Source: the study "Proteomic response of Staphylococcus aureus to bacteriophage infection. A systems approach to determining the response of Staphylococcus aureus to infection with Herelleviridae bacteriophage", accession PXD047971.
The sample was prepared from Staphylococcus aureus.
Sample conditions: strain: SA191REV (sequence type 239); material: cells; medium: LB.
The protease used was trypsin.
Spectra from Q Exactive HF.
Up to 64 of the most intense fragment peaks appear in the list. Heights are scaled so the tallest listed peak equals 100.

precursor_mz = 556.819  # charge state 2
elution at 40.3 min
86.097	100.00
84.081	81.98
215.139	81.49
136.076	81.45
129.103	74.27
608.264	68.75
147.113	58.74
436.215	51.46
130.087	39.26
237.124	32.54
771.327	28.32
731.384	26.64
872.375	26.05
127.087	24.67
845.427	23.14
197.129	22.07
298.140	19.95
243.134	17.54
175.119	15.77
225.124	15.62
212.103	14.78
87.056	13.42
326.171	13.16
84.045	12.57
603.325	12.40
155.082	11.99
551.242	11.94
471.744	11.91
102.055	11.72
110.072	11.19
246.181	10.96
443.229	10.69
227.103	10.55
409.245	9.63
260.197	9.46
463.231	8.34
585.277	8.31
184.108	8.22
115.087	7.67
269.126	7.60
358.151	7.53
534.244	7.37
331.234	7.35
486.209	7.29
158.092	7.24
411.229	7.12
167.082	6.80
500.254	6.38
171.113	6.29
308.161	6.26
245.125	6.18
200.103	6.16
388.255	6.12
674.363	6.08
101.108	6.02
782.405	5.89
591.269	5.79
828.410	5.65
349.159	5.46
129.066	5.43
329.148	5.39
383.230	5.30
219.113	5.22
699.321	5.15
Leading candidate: KAQEVPEAIK (confidence 25%); else something unlisted (confidence 75%)
Observed mass: 1111.623 Da
Identified fragments: 147.113 is y1 | 260.197 is y2 | 331.234 is y3 | 782.405 is b7 | 129.103 is y1-H2O | 130.087 is y1-NH3 | 101.108 is a1 | 84.045 is imm E-H2O | 84.081 is imm K-NH3 | 86.097 is imm L/I | 102.055 is imm E